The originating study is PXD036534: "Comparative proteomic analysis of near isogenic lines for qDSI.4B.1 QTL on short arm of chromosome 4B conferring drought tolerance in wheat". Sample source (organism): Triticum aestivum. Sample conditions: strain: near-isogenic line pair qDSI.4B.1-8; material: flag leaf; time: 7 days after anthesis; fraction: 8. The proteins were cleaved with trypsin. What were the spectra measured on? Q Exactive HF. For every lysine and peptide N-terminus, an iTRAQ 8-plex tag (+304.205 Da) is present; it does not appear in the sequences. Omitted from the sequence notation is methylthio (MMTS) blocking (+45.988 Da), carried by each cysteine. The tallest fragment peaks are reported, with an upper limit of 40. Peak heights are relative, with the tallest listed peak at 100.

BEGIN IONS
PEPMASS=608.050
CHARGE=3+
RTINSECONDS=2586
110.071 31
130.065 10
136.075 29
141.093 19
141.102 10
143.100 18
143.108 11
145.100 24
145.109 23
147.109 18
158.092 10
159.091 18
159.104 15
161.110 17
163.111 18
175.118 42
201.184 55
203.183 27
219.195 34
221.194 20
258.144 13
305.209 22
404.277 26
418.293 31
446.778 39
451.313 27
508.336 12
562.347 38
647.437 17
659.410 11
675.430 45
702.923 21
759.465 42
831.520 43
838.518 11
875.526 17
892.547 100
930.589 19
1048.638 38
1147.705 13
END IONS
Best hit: LSGIVGVPTSKR (0.99)
Mods: only the fixed ones
Theoretical neutral mass: 1821.1297 Da
Backbone bonds with an ion: 8 of 11
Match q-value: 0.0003
Residues whose order the peaks leave open: P8-K11
Fragment matches: y(1) (175.12) | y(5) (892.55) | y(5)^2 (446.78) | y(7) (1048.64) | y(8) (1147.71) | y(10)^2 (659.41) | y(11)^2 (702.92) | b(1) (418.29) | b(3) (562.35) | b(4) (675.43) | b(6) (831.52) | b(7) (930.59) | y(1)-NH3 (158.09) | y(5)-NH3 (875.53) | a(4) (647.44) | int(SGI) (258.14) | cleaved tag (305.21)